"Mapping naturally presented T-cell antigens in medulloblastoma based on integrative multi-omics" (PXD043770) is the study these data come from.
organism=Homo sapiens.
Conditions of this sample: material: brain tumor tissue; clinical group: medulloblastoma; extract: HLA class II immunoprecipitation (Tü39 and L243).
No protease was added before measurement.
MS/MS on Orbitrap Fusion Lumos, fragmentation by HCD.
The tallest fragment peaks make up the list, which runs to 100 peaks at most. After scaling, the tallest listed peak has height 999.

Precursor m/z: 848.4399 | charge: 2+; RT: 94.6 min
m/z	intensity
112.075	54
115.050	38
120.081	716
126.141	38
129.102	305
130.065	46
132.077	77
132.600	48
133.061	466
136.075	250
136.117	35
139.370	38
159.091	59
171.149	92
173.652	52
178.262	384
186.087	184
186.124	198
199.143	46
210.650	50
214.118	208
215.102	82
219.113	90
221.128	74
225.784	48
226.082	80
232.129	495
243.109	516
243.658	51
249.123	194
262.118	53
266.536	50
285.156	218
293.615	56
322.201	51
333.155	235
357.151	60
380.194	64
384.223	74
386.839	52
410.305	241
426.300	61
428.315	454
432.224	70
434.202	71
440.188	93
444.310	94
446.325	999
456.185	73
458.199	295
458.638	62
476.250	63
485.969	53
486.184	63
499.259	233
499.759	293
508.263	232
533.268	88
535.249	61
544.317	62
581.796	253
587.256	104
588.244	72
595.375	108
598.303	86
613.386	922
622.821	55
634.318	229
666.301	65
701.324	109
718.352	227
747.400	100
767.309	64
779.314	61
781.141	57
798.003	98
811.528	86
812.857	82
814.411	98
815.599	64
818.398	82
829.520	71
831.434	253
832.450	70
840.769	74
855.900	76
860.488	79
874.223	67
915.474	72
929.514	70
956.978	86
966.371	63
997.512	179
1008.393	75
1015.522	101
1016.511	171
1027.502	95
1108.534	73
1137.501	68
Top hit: NQNTFLLTTFANVVN
Probability: 99%
Lower-ranked matches: none found
Formula: C76H118N20O24 | Calculated monoisotopic mass: 1694.8628 Da | Mass error: +1.5 ppm | Explained intensity: 34% | Cleavages seen: 7 of 14 | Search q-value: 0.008 | Taxon: Homo sapiens
Peak labels:
115.050  y1-H2O+
120.081  immonium F
133.061  y1+
214.118  y2-H2O+
215.102  y2-NH3+
226.082  b2-NH3+
232.129  y2+
243.109  b2+
285.156  internal ANV
333.155  internal FAN
357.151  b3+
384.223  internal ANVV
432.224  internal FANV
434.202  internal TFAN
440.188  b4-H2O+
458.199  b4+
476.250  internal NTFL
587.256  b5-H2O+
588.244  b5-NH3+
701.324  b6-NH3+
718.352  b6+
814.411  b7-NH3+
831.434  b7+
1015.522  b9-H2O+
1016.511  b9-NH3+